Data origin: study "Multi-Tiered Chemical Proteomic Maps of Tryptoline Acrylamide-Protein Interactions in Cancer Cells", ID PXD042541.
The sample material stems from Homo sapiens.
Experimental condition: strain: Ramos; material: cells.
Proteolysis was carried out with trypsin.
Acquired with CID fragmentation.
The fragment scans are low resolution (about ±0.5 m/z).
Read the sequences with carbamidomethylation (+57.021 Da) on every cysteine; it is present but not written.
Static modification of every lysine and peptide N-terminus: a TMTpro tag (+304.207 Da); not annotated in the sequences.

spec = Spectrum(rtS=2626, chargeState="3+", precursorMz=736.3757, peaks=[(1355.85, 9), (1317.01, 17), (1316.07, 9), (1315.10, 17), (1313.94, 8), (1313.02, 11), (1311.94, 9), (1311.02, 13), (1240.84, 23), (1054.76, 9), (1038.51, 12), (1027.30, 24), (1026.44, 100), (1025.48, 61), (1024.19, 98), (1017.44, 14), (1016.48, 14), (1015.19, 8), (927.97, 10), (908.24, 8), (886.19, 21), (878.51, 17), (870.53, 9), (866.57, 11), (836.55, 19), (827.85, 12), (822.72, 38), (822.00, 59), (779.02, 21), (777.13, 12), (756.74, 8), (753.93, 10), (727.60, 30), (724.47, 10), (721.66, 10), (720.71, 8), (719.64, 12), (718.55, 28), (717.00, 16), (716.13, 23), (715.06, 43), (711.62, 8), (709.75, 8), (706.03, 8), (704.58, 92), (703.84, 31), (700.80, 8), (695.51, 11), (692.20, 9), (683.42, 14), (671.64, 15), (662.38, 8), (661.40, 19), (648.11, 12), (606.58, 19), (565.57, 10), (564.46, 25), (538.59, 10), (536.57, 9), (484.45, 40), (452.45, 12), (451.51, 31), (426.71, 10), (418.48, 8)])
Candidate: KDDSTWNSEVMMR, 95%
Mods: only the fixed ones
Molecular formula: C81[13C]14H153N21[15N]4O30S2
Calculated monoisotopic mass: 2206.1008 Da
Precursor error: +2.0 ppm
Stretches of unproven order: K1-D2, T5-W6, N7-E9, M11-R13
Ions assigned: 426.71 = b2^2 | 484.45 = b3^2 | 671.64 = b6^2 | 836.55 = b9^2 | 866.57 = y7 | 886.19 = b10^2 | 1054.76 = b4